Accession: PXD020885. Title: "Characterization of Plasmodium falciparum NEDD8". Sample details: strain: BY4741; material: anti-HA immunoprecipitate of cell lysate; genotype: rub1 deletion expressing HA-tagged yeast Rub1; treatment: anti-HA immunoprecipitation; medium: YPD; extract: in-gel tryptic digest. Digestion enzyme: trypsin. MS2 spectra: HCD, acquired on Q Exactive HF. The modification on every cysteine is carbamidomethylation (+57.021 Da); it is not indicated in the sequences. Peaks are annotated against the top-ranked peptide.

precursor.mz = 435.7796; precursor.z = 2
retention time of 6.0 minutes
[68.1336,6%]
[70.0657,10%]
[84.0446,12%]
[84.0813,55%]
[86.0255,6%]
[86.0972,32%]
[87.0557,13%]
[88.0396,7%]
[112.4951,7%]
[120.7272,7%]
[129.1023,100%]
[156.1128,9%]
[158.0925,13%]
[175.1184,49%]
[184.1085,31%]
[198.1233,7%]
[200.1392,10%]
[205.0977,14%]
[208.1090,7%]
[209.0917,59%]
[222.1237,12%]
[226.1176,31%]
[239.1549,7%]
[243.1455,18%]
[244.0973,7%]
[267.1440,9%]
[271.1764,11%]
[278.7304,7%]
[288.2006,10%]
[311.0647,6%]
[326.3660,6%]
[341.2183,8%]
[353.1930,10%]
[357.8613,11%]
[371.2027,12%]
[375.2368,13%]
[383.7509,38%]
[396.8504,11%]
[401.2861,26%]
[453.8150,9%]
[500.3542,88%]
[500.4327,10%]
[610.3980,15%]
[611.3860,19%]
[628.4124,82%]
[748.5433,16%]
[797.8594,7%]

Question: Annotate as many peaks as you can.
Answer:
- y1, 175.1184
- y2, 288.2006
- y3, 401.2861
- y4, 500.3542
- y5, 628.4124
- b2, 243.1455
- b3, 371.2027
- y1-NH3, 158.0925
- y2-NH3, 271.1764
- y5-NH3, 611.3860
- b2-NH3, 226.1176
- b3-H2O, 353.1930
- a1, 87.0557
- QVL internal, 341.2183
- Imm-Q-NH3, 84.0446
- Imm-K-NH3, 84.0813
- Imm-L/I, 86.0972

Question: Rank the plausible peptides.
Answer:
1) NKQVLLR (confidence 99%)

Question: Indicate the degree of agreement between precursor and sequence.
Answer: Error 0.0 ppm vs. calculated m/z 435.7796.